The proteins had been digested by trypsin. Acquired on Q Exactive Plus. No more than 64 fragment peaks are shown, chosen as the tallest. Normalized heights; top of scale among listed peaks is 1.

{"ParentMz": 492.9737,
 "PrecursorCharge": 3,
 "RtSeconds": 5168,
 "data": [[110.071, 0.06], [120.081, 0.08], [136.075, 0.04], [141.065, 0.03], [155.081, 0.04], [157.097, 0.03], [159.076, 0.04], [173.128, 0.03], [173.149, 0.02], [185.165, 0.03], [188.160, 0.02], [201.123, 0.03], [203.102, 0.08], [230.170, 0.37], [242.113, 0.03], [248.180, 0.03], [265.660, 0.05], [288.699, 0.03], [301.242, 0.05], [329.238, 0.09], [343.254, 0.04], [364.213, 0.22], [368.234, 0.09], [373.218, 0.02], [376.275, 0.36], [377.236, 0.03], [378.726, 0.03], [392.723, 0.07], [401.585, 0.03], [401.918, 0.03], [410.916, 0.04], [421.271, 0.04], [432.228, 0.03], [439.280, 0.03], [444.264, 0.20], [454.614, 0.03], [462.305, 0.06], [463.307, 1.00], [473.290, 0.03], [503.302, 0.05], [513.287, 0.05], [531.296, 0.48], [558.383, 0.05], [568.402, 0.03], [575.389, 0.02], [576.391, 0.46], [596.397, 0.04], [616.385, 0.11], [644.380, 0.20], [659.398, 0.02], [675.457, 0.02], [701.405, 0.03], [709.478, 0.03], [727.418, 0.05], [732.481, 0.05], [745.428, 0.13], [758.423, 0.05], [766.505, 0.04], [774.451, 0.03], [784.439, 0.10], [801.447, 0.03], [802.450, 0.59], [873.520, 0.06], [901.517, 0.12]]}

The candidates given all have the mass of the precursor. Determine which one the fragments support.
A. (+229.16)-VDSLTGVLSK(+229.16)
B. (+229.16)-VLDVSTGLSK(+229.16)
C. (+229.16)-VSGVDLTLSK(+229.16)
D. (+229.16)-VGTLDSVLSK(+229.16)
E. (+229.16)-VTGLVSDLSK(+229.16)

(A)
For the b and y ions, the match counts are 13 for A, 6 for B, 7 for C, 8 for D and 6 for E.

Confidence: almost certain, 99%
Peak annotations:
y1 376.275
y2 463.307
y3 576.391
y3²⁺ 288.699
y4 675.457
y5 732.481
b1 329.238
b2 444.264
b3 531.296
b4 644.380
b5 745.428
b6 802.450
b7 901.517
y3-H2O 558.383
b3-H2O 513.287
b5-H2O 727.418
b6-H2O 784.439
a1 301.242
a3 503.302
a4 616.385
a6 774.451
a7 873.520
internal TG-H2O 141.065
internal GV 157.097
internal TG 159.076
internal SL-CO 173.128
internal SL 201.123
intact tag 230.170